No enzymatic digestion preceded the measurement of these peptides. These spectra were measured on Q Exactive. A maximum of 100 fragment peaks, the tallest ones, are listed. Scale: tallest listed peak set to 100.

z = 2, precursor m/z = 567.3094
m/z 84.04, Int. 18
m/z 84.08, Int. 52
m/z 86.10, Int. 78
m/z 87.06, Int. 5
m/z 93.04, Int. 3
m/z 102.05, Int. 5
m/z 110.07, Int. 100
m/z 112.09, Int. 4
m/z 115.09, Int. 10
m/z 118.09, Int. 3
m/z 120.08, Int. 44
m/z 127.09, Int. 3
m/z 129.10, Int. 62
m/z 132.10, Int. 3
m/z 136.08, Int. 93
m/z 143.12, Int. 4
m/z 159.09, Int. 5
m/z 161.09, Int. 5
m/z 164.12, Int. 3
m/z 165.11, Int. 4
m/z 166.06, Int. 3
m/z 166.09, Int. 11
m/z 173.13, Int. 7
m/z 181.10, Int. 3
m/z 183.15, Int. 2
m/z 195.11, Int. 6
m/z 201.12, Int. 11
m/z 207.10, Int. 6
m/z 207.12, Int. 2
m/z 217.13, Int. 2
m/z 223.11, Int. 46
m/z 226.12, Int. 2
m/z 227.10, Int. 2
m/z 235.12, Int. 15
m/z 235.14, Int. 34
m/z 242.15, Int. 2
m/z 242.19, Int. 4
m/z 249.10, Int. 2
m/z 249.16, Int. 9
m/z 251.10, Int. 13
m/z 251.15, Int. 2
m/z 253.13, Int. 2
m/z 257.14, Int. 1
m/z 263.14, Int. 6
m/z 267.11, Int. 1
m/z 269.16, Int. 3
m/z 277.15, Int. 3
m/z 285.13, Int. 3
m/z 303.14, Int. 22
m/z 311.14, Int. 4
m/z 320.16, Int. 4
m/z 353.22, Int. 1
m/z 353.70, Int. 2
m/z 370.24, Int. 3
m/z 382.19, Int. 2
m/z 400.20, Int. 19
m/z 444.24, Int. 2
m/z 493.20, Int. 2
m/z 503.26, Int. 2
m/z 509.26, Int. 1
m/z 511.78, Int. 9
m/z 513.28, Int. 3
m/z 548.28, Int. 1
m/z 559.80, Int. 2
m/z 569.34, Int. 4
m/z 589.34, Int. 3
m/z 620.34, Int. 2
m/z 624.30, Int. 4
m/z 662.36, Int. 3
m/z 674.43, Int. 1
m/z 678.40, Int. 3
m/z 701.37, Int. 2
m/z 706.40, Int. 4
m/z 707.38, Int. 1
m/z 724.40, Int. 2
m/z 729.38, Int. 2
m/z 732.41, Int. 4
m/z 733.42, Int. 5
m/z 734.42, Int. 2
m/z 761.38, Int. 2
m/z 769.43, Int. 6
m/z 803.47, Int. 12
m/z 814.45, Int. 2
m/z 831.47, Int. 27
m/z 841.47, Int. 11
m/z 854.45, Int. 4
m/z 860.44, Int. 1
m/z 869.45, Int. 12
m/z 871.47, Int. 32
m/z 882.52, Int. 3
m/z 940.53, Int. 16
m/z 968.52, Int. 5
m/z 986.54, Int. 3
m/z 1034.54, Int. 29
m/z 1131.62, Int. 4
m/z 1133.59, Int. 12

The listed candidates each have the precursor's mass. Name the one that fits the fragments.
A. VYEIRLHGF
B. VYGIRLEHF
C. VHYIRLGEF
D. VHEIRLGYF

B, VYGIRLEHF.

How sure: 0.99
Marked peaks: 84.04 [E-H2O immonium], 86.10 [L/I immonium], 102.05 [E immonium], 110.07 [H immonium], 112.09 [R-NH3 immonium], 120.08 [F immonium], 136.08 [Y immonium], 166.09 [y(1)], 235.14 [a(2)], 249.10 [int. EH-H2O], 263.14 [b(2)], 267.11 [int. EH], 285.13 [y(2)-H2O], 303.14 [y(2)], 320.16 [b(3)], 509.26 [y(8)-NH3++], 589.34 [b(5)], 701.37 [y(5)], 803.47 [a(7)], 814.45 [y(6)], 831.47 [b(7)], 854.45 [y(7)-NH3], 871.47 [y(7)], 940.53 [a(8)], 968.52 [b(8)], 1034.54 [y(8)]